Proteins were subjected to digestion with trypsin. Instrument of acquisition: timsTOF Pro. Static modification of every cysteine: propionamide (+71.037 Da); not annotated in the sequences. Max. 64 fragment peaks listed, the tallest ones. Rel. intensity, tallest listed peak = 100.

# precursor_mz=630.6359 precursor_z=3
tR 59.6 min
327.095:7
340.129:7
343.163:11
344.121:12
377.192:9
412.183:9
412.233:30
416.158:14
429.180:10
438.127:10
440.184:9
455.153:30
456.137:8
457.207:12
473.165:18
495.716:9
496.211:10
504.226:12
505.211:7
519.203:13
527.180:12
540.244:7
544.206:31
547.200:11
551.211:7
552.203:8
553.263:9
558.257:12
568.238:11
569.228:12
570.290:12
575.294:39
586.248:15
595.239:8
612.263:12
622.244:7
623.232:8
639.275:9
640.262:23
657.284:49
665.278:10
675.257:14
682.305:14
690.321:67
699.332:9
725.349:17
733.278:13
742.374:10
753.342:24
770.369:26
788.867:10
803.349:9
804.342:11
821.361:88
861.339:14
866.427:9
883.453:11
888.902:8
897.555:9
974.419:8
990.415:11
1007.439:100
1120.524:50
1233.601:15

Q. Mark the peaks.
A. {"y7+": 1007.439, "y6+": 821.361, "y5+": 690.321, "y8+": 1120.524, "b6+": 657.284, "y4+": 575.294, "y3+": 412.233, "b7+": 770.369, "b7-NH3+": 753.342, "b6-NH3+": 640.262, "internal-ENND": 473.165, "y9+": 1233.601, "internal-DYH": 416.158, "internal-NND": 344.121, "internal-NNDL": 457.207, "y7++": 504.226, "y6-NH3+": 804.342, "internal-NDL": 343.163, "b8+": 883.453, "y7-NH3+": 990.415, "internal-MDYH": 547.200, "y12++": 788.867, "a7+": 742.374, "b6-H2O+": 639.275, "y7-NH3++": 495.716, "b8-NH3+": 866.427, "y6-H2O+": 803.349, "y14++": 888.902}

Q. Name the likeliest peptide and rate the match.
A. IAENNDLLWMDYHQK - 99%

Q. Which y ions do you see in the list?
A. y3, y4, y5, y6, y7, y8, y9, y12 and y14.

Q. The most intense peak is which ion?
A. m/z 1007.439 is due to y7+, that is, the last 7 residues (WMDYHQK), charge 1+.

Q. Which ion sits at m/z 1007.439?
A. m/z 1007.439 is labelled y7+, which refers to the last 7 residues (WMDYHQK), charge 1+.

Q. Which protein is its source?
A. Myc box-dependent-interacting protein 1 (BIN1, O00499), residues 103 to 117.